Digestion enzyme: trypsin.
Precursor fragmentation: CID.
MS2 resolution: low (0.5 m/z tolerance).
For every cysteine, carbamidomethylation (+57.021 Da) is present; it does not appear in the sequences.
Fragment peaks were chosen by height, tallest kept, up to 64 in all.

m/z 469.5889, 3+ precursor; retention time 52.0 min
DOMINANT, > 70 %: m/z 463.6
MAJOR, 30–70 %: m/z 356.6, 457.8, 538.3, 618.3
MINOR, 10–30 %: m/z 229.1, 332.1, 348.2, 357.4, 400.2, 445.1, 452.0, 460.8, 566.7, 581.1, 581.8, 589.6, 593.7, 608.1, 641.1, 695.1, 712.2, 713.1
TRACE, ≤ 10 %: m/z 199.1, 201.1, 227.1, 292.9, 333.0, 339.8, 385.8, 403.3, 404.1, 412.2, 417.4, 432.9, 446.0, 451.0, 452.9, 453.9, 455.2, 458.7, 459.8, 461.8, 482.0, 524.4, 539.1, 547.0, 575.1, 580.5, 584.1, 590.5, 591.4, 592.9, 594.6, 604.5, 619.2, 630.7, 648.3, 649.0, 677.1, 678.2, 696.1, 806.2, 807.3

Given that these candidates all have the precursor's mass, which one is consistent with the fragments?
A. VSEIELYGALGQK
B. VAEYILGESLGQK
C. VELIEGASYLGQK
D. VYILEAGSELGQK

C

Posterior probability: 0.99
Explained peaks: {"b2": 229.1, "y3": 332.1, "y6^2+": 348.2, "b7^2+": 356.6, "b8^2+": 400.2, "y8^2+": 412.2, "y4": 445.1, "y4 isotope": 446.0, "b4": 455.2, "precursor-18^3+": 463.6, "b9^2+": 482.0, "b10^2+": 538.3, "b11^2+": 566.7, "b5": 584.1, "y11^2+": 589.6, "y5": 608.1, "b12^2+": 630.7, "b6": 641.1, "y6": 695.1, "y6 isotope": 696.1, "b7": 712.2, "b7 isotope": 713.1}